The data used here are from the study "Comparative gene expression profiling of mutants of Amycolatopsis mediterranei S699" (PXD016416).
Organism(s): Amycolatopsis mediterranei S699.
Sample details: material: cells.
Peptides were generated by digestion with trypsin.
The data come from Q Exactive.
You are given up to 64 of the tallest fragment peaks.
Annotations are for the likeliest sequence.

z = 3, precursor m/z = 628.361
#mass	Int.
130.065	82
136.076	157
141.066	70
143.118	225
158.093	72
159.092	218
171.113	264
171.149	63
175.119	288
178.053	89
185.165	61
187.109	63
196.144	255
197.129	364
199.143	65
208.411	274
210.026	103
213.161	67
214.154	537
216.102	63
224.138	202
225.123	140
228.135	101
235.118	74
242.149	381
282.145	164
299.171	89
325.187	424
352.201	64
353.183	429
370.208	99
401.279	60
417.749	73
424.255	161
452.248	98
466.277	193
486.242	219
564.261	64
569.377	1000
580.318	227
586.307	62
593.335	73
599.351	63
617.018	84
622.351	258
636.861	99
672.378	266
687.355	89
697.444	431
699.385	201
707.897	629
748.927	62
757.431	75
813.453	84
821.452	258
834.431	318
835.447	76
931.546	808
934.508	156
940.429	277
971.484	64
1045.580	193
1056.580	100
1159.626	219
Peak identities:
175.119  y1 +R
569.377  y5
417.749  y7^2+ +HQ
931.546  y8 +P
466.277  y8^2+
1045.580  y9 +N
1159.626  y10 +N
580.318  y10^2+
636.861  y11^2+ +L
672.378  y12^2+ +A
707.897  y13^2+ +A
757.431  y14^2+ +V
242.149  b2 +QL
299.171  b3 +G
370.208  b4 +A
158.093  y1-17
699.385  y13-17^2+
224.138  b2-18
225.123  b2-17
282.145  b3-17
352.201  b4-18
353.183  b4-17
452.248  b5-17
593.335  b7-18
934.508  b10-18
214.154  a2
622.351  precursor-18^3+
143.118  internal-LG-28
171.113  internal-LG
228.135  internal-LN
235.118  internal-PH
Proposed peptides:
1. QLGAVAALNNPHQPALLR 0.99
Modifications: none | Formula: C83H139N27O23 | Explained intensity: 61% | Cleavages seen: 12 of 17 | Organism: Amycolatopsis mediterranei | Order not fixed by the main ion series: Q1-L2, H12-Q13, P14-L17